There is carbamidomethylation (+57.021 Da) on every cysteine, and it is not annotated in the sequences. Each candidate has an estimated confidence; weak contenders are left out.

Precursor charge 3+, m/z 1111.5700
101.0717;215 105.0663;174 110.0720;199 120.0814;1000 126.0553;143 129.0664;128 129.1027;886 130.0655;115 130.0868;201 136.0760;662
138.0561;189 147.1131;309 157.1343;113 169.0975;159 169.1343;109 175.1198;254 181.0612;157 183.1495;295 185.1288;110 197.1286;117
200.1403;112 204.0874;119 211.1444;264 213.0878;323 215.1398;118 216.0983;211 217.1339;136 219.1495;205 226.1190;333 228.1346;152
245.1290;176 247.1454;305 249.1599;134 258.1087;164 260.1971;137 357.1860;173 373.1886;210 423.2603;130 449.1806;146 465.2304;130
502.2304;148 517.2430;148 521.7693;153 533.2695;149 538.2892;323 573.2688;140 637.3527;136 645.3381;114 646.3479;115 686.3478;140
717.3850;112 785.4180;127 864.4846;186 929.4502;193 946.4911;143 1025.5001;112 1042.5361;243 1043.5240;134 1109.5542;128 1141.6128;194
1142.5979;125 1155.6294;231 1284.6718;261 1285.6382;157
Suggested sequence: NKNPFQEAIVFVVGGGNYIEYQ(+0.98)NLVDYIK
Probability correct: 0.40
Other possibilities: NKNPFQEAIVFVVGGGNYIEYQNLVDYIK via the M+1 peak (0.30); NKNPFQEAIVFVVGGGN(+0.98)YIEYQNLVDYIK (0.15)
From protein: Sec1 family domain-containing protein 1 (SCFD1, Q8WVM8); Location: 584-612; Measured neutral mass: 3331.688 Da
Annotation (best match):
| m/z | ion |
|---|---|
| 101.07 | Q immonium |
| 120.08 | F immonium |
| 129.10 | y1-H2O |
| 130.09 | y1-NH3 |
| 136.08 | Y immonium |
| 147.11 | y1 |
| 226.12 | b2-NH3 |
| 260.20 | y2 |
| 357.19 | b3 |
| 373.19 | internal PFQ |
| 423.26 | y3 |
| 465.23 | b8 2+ |
| 502.23 | internal PFQE |
| 521.77 | b9 2+ |
| 538.29 | y4 |
| 573.27 | internal PFQEA |
| 637.35 | y5 |
| 686.35 | internal PFQEAI |
| 864.48 | y7 |
| 929.45 | b8 |
| 1025.50 | b9-NH3 |
| 1042.54 | b9 |
| 1141.61 | b10 |
| 1285.64 | y10 |

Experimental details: Sample organism: Homo sapiens. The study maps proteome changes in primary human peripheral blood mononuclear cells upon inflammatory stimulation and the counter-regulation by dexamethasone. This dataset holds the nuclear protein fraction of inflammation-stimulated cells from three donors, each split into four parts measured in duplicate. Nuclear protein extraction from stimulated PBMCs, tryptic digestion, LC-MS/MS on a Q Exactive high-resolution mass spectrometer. Sample details: material: peripheral blood mononuclear cells; treatment: inflammatory stimulation; extract: nuclear proteins; method: Q Exactive LC-MS/MS. Protein cleavage by trypsin. Fragmented by HCD.